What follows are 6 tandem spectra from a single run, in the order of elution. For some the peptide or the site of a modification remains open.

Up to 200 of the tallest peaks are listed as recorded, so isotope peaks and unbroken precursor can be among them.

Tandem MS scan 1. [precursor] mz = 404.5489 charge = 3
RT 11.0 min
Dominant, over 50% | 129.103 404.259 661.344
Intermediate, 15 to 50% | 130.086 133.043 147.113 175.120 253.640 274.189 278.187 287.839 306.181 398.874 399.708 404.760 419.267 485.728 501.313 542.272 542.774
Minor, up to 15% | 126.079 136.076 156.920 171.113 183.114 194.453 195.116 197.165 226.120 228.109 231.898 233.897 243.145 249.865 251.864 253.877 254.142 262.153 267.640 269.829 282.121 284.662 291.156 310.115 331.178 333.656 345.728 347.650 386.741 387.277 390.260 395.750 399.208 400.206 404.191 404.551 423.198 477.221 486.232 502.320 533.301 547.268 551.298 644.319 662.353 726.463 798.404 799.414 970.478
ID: KLD[+57.0215]HC[+57.0215]NIVR - 0.90
Matched intensity: 40%
Peak annotations: 133.043 = imm. C(cam), 175.120 = y1, 267.640 = b4-NH3++, 274.189 = y2, 331.178 = y5++, 347.650 = b5-NH3++, 387.277 = y3, 398.874 = parent-NH3+++, 399.208 = parent-NH3+++ isotope, 399.708 = y6++, 400.206 = y6++ isotope, 404.551 = parent+++, 423.198 = internal-LD[+57.0215]H, 477.221 = y7-NH3++, 485.728 = y7++, 486.232 = y7++ isotope, 501.313 = y4, 502.320 = y4 isotope, 542.272 = y8++, 542.774 = y8++ isotope, 551.298 = b4, 644.319 = y5-NH3, 661.344 = y5, 662.353 = y5 isotope, 798.404 = y6, 799.414 = y6 isotope

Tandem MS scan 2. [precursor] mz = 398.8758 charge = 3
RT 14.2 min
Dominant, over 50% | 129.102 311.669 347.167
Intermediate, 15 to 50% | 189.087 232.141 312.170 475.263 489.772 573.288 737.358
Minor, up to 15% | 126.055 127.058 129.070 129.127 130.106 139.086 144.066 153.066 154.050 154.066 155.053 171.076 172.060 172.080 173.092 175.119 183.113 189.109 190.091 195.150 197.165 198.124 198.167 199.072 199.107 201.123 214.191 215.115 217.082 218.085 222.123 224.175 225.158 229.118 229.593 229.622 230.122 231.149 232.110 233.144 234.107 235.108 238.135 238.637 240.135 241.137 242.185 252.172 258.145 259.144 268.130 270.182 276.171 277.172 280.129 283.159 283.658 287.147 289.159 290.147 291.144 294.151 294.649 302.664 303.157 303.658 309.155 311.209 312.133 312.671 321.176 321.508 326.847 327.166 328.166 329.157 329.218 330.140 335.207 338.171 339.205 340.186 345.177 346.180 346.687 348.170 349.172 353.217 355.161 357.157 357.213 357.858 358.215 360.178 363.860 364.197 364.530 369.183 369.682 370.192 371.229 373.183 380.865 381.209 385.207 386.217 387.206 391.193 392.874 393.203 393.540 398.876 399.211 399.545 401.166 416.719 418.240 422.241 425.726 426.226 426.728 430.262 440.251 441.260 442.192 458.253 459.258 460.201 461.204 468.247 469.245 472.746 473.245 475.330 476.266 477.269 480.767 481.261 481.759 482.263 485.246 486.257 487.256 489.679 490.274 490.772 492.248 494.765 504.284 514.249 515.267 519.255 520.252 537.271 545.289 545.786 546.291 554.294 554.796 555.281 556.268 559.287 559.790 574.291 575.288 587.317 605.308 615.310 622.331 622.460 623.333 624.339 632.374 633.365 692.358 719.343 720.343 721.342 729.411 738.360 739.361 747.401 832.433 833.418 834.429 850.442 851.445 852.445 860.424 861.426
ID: unassigned

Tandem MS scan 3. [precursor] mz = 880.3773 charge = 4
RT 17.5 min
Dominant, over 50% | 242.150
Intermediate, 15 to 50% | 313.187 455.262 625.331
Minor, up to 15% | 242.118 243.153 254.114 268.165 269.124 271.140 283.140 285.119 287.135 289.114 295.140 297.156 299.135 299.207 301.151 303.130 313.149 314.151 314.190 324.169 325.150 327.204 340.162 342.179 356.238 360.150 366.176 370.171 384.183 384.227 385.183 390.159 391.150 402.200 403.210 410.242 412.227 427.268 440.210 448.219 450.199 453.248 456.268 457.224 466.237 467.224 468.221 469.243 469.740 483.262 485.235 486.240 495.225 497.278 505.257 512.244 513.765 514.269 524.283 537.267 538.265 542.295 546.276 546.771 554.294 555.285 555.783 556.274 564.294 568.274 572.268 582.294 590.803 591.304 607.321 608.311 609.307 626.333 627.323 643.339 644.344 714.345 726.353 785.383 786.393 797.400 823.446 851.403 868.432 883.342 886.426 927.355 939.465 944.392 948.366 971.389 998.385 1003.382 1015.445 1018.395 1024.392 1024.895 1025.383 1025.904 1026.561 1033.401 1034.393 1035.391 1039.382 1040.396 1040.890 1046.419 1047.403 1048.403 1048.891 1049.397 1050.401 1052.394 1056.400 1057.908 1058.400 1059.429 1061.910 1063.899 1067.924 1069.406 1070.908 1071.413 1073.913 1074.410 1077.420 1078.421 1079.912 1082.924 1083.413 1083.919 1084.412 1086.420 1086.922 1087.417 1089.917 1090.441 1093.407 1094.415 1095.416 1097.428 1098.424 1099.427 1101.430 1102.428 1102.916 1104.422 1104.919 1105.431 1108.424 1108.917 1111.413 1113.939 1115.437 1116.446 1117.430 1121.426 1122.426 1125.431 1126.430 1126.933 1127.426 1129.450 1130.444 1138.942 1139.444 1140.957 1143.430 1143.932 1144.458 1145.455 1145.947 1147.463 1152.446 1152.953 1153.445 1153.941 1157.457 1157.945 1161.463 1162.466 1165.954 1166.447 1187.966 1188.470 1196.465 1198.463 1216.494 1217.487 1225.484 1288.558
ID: IQAAASTPTNATAASDANTGDRGQTNNAASASASNST, carrying an iron(III) ion in place of three protons (+52.911 Da) at an undetermined site - 0.40; alternatively other - 0.60
Peak annotations: 242.150 = b2, 243.153 = b2 isotope, 269.124 = internal-TNA-H2O, 271.140 = internal-QAA, 287.135 = internal-TNA, 289.114 = internal-SNS, 295.140 = internal-PTN-H2O, 301.151 = internal-AAAS, 303.130 = y3-H2O, 313.149 = internal-PTN, 313.187 = b3, 314.151 = internal-PTN isotope, 314.190 = b3 isotope, 342.179 = internal-QAAA, 360.150 = internal-SASN, 384.227 = b4, 390.159 = y4-H2O, 391.150 = y4-NH3, 427.268 = a5, 455.262 = b5, 456.268 = b5 isotope, 485.235 = internal-PTNAT, 486.240 = internal-PTNAT isotope, 524.283 = b6-H2O, 542.295 = b6, 556.274 = internal-PTNATA, 625.331 = b7-H2O, 626.333 = b7-H2O isotope, 643.339 = b7, 644.344 = b7 isotope, 1024.392 = y21++, 1024.895 = y21++ isotope, 1125.431 = y23++, 1196.465 = y25++

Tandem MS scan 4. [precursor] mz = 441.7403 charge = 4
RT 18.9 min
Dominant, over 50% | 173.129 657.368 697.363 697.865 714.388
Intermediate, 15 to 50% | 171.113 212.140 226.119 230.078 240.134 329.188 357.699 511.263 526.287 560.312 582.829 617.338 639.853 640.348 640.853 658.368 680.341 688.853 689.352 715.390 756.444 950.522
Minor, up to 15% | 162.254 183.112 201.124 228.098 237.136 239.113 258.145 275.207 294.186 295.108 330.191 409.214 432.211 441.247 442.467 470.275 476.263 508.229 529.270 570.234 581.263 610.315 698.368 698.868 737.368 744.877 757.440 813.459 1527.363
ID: IGSLDNITHVPGGGNK[+57.0215]K - 0.35; alternatively IGSLDNITH[+57.0215]VPGGGNKK - 0.10; alternatively other - 0.55
The peaks do not settle the modification site.
Peak annotations (top candidate): 171.113 = b2, 173.129 = internal-SL-CO, 183.112 = internal-SL-H2O, 201.124 = internal-SL, 230.078 = internal-DN, 237.136 = internal-HV, 239.113 = internal-TH, 240.134 = b3-H2O, 258.145 = b3, 357.699 = y7++, 526.287 = y10++, 560.312 = y5, 582.829 = y11++, 617.338 = y6, 639.853 = y12++, 688.853 = y13-NH3++, 689.352 = y13-NH3++ isotope, 697.363 = y13++, 697.865 = y13++ isotope, 698.368 = y13++ 2nd isotope, 698.868 = y13++ 3rd isotope, 714.388 = y7, 715.390 = y7 isotope, 813.459 = y8, 950.522 = y9

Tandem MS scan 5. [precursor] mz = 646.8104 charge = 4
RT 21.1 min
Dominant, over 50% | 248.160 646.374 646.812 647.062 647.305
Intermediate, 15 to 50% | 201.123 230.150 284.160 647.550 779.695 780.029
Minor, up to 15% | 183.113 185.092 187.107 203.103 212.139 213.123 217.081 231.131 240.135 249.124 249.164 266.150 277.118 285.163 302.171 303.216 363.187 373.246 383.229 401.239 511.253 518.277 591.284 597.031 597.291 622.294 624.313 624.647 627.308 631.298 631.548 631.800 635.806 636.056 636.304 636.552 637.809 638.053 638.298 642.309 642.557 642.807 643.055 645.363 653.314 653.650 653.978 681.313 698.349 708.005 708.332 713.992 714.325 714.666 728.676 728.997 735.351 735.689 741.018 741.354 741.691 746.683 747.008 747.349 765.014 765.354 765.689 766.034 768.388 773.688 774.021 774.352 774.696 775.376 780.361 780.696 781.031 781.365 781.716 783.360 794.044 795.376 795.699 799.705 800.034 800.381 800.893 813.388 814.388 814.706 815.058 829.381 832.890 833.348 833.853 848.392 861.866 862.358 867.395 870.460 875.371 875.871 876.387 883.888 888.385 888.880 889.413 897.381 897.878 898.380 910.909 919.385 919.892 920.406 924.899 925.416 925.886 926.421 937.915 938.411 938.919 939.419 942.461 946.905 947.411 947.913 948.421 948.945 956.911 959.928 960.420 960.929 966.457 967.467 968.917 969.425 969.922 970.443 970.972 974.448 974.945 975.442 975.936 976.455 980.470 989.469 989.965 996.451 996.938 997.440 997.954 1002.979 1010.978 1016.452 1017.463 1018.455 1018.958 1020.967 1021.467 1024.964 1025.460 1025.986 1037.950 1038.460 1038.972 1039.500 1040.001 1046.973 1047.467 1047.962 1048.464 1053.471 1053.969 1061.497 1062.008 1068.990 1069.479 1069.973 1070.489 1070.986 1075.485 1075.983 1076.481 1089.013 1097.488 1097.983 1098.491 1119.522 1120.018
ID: VTTVVATPGQGPDRPQEVSYTDTK, carrying a calcium ion in place of two protons (+37.947 Da) at an undetermined site - 0.40; alternatively other - 0.60
Peak annotations: 183.113 = b2-H2O, 185.092 = internal-TT-H2O, 187.107 = internal-VS, 201.123 = b2, 203.103 = internal-TT, 217.081 = internal-TD, 230.150 = y2-H2O, 231.131 = y2-NH3, 248.160 = y2, 249.164 = y2 isotope, 284.160 = b3-H2O, 285.163 = b3-H2O isotope, 302.171 = b3, 363.187 = y3, 373.246 = a4, 383.229 = b4-H2O, 401.239 = b4, 642.309 = parent-H2O++++, 642.557 = parent-NH3++++, 642.807 = parent-NH3++++ isotope, 643.055 = parent-NH3++++ 2nd isotope, 646.812 = parent++++, 647.062 = parent++++ isotope, 795.376 = y22+++, 925.416 = y8-NH3, 926.421 = y8-NH3 isotope, 1053.471 = y9-NH3

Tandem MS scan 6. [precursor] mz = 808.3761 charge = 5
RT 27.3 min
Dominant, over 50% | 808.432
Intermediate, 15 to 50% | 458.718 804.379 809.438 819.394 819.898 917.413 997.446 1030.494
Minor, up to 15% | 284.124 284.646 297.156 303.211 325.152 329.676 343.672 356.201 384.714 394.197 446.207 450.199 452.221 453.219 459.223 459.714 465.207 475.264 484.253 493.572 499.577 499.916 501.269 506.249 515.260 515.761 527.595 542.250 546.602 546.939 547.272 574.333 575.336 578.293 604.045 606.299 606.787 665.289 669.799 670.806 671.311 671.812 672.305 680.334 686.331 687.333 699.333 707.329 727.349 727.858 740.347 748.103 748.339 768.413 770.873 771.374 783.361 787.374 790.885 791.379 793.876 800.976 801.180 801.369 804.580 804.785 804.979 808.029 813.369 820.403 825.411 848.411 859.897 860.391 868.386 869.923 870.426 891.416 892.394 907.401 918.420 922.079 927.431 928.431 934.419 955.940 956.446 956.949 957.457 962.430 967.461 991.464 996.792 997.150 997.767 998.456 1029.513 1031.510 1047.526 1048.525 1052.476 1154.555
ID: QAAAQPHT[+79.9663]EIPEGTTAEEAGIGDTPSLEDEAAGHVTQAR isolated at M+2 - 0.25; alternatively QAAAQPHTEIPEGTTAEEAGIGDT[+79.9663]PSLEDEAAGHVTQAR isolated at M+2 - 0.25; alternatively QAAAQPHTEIPEGT[+79.9663]TAEEAGIGDTPSLEDEAAGHVTQAR isolated at M+2 - 0.20; alternatively QAAAQPHTEIPEGTT[+79.9663]AEEAGIGDTPSLEDEAAGHVTQAR isolated at M+2 - 0.15
The peaks do not settle the modification site.
Peak annotations (top candidate): 284.124 = internal-PEG, 297.156 = internal-AQP, 325.152 = b4-NH3, 343.672 = b7-H2O++, 356.201 = y6++, 384.714 = y7++, 394.197 = b8-H3PO4++, 452.221 = b5-H2O, 453.219 = b5-NH3, 458.718 = b9-H3PO4++, 459.223 = b9-H3PO4++ isotope, 475.264 = y4, 515.260 = b10-H3PO4++, 515.761 = b10-H3PO4++ isotope, 527.595 = y15+++, 542.250 = internal-PSLED, 574.333 = y5, 575.336 = y5 isotope, 686.331 = b7-H2O, 687.333 = b7-H2O isotope, 768.413 = y7, 787.374 = b8-H3PO4, 790.885 = y15++, 804.379 = parent-H2O^5, 804.580 = parent-NH3^5, 804.785 = parent-NH3^5 isotope, 804.979 = parent-NH3^5 2nd isotope, 927.431 = y18++, 962.430 = b18-H2O++, 1029.513 = b10-H3PO4, 1154.555 = y11

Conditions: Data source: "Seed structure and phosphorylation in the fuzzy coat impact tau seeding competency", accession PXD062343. The sample was obtained from Homo sapiens. In vitro kinase reaction (2.5 h, 30 °C); SDS-PAGE band excised, reduced, alkylated, in-gel trypsin digest; nano C18 LC (30 min gradient) on Orbitrap Exploris 480, DDA with HCD; phosphosite search with Proteome Discoverer. Conditions of this sample: treatment: GSK3 beta kinase. Cleaved with trypsin. The peptide ions were fragmented by HCD; the mass spectrometer was Orbitrap Exploris 480.